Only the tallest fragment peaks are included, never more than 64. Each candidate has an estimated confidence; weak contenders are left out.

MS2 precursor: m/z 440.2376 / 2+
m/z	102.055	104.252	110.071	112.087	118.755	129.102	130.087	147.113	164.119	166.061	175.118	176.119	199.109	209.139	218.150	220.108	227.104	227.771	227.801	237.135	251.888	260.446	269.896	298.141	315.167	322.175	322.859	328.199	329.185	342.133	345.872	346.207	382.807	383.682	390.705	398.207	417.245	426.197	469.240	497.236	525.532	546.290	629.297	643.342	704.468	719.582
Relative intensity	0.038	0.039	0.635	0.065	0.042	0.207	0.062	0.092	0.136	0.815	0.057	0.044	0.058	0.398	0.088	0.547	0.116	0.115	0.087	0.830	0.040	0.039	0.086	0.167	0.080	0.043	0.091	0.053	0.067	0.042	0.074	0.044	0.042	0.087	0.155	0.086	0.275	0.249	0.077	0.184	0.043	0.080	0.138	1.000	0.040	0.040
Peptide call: VHPEAQAK
Conf.: 99%
Precursor mass error: -0.4 ppm
Intensity explained: 62%
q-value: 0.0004
Stretches of unproven order: none
Peak annotations: 102.055 = imm. E | 110.071 = imm. H | 129.102 = y1-H2O | 130.087 = y1-NH3 | 147.113 = y1 | 199.109 = PE-CO internal | 209.139 = a2 | 218.150 = y2 | 227.104 = PE internal | 237.135 = b2 | 298.141 = PEA internal | 322.175 = y6²⁺ | 328.199 = y3-H2O | 329.185 = y3-NH3 | 346.207 = y3 | 390.705 = y7²⁺ | 417.245 = y4 | 426.197 = PEAQ internal | 497.236 = PEAQA internal | 546.290 = y5 | 643.342 = y6

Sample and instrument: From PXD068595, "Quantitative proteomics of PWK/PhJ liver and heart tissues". Organism(s): Mus musculus. Tissue powder lysed in guanidine hydrochloride, reduced, alkylated, trypsin digested, SPE desalted; nanoLC on 50 cm C18 column, Orbitrap Exploris 480, BoxCar DDA acquisition for individual samples; high-pH fractionated pooled library acquired by DDA. The digestion used trypsin. The instrument in this experiment was Orbitrap Exploris 480; ions were fragmented by HCD.